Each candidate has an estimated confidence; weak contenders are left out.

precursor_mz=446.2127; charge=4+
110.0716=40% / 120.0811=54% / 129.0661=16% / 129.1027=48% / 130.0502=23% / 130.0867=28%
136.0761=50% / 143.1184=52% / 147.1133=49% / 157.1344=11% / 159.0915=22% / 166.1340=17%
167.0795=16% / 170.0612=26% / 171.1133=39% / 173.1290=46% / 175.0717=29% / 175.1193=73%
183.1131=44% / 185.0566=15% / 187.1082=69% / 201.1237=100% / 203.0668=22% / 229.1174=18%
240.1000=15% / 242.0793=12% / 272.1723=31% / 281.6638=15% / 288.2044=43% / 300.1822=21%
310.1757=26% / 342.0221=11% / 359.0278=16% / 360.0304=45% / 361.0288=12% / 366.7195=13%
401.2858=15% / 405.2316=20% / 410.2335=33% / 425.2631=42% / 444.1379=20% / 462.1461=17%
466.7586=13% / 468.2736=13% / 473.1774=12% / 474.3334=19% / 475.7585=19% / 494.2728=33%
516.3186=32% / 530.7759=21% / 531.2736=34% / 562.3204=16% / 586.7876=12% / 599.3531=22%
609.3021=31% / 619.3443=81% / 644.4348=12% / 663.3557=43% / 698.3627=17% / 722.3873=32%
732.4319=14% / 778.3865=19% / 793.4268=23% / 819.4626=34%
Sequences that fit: {"DSDSGLEQMSIGHHIR": "99%"}
Elemental formula: C72H116N24O27S; Calculated monoisotopic mass: 1780.8162 Da; Precursor mass error: +3.1 ppm; Intensity explained: 33%; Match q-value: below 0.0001
Peak assignments: immonium H (110.0716), a(2) (175.0717), y(1) (175.1193), b(2)-H2O (185.0566), b(2) (203.0668), y(4)++ (281.6638), y(2) (288.2044), y(5)++ (310.1757), y(6)++ (366.7195), y(7)++ (410.2335), y(3) (425.2631), b(5)-H2O (444.1379), b(5) (462.1461), y(8)++ (475.7585), y(9)-H2O++ (530.7759), y(9)-NH3++ (531.2736), y(4) (562.3204), y(5) (619.3443), y(6) (732.4319), y(7) (819.4626)

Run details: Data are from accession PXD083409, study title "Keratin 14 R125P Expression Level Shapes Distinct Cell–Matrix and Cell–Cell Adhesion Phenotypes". Biological source: Homo sapiens. Experimental condition: material: integrin adhesion complexes from keratinocytes; time: 72 h culture; extract: DTBP-crosslinked integrin adhesion complex isolation, in-gel trypsin digestion. Protease used: trypsin. Spectrometer: Q Exactive HF.